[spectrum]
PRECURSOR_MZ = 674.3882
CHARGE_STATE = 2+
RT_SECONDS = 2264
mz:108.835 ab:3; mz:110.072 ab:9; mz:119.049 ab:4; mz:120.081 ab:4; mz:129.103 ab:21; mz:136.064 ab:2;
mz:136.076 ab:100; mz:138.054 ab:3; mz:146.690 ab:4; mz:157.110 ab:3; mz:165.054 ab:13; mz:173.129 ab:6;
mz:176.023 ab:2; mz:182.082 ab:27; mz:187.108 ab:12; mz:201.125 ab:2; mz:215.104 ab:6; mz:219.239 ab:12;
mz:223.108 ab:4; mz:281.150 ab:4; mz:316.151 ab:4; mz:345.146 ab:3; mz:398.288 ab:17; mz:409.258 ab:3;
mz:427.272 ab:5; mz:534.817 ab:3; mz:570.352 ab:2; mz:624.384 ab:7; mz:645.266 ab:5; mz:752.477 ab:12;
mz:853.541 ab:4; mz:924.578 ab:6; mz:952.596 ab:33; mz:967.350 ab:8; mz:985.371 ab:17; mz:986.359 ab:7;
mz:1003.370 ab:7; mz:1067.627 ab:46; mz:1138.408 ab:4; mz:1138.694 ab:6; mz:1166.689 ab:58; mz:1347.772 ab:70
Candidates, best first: {"RIKPEKTVDVY": 0.99}
Modified residues: none
Molecular formula: C61H102N16O18
Calculated monoisotopic mass: 1346.7558 Da
Mass error: +4.5 ppm
Intensity explained: 73%
Bonds covered: 7 of 10
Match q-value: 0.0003
Source protein: Receptor-type tyrosine-protein phosphatase S (PTPRS, Q13332)
Organism: Homo sapiens
Identified fragments: 182.08 y1, 281.15 y2, 398.29 b3, 624.38 b5, 752.48 b6, 427.27 b7 2+, 952.60 b8, 1067.63 b9, 1166.69 b10, 1138.69 a10, 1347.77 parent, 173.13 int(TV-CO), 187.11 int(VD-CO), 201.13 int(TV), 215.10 int(VD), 316.15 int(TVD), 136.08 Y immonium

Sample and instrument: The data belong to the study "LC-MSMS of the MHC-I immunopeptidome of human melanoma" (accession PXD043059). In terms of species, the sample is from Homo sapiens. The study maps the MHC class I immunopeptidome of human melanoma to identify tumor antigens for immunotherapy. HLA class I-bound peptides were immunopurified and sequenced by LC-MS/MS, and the peptides were identified against sample-specific databases built from RNA-sequencing. The deposited runs come from several melanoma samples (cell lines or tumor tissues), each injected once or twice, with no treatment groups. Was there a digestion step? No, the peptides were measured without protease treatment. Recorded on orbitrap.